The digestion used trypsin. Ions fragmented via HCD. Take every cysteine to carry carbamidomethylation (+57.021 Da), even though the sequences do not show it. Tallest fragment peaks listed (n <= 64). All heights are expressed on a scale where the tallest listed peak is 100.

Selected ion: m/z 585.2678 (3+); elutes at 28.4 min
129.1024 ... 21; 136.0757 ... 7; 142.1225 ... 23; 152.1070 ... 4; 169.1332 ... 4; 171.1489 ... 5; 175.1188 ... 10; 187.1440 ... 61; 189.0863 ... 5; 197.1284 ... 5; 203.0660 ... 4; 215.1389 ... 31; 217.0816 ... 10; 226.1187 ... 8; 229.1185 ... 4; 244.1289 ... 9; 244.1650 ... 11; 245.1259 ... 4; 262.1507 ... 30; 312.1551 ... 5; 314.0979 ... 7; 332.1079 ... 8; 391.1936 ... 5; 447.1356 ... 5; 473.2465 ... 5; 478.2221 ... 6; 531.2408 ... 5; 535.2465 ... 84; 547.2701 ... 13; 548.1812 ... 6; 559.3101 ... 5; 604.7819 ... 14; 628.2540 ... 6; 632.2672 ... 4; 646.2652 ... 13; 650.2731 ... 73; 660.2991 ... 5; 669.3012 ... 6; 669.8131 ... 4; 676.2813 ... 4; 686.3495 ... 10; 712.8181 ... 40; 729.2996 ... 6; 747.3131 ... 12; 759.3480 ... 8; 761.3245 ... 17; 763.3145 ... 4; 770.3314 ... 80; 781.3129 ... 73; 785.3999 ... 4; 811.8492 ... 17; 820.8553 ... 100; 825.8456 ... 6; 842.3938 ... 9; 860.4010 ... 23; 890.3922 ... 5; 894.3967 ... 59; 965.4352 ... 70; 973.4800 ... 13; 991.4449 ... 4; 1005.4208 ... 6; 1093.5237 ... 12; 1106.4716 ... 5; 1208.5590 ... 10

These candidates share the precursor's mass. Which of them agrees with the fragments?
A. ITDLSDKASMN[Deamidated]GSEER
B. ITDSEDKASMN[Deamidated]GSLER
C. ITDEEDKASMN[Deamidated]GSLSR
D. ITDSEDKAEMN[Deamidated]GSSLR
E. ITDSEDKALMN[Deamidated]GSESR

ITDSEDKALMN[Deamidated]GSESR, candidate E. Match counts for b and y ions: 5 for A, 13 for B, 6 for C, 13 for D and 20 for E.

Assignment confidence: 99%
Assignments: 175.1188 y1 | 187.1440 a2 | 189.0863 int(TD-CO) | 197.1284 b2-H2O | 203.0660 int(DS) | 215.1389 b2 | 217.0816 int(TD) | 244.1289 int(DK) | 245.1259 y2-NH3 | 262.1507 y2 | 312.1551 b3-H2O | 314.0979 int(DSE-H2O) | 332.1079 int(DSE) | 391.1936 y3 | 447.1356 int(DSED) | 478.2221 y4 | 535.2465 y5 | 547.2701 y10 2+ | 604.7819 y11 2+ | 632.2672 y6-H2O | 650.2731 y6 | 660.2991 y12-H2O 2+ | 669.3012 y12 2+ | 712.8181 y13 2+ | 761.3245 y14-H2O 2+ | 770.3314 y14 2+ | 781.3129 y7 | 811.8492 y15-H2O 2+ | 820.8553 y15 2+ | 842.3938 b8-H2O | 860.4010 b8 | 894.3967 y8 | 965.4352 y9 | 973.4800 b9 | 1093.5237 y10 | 1208.5590 y11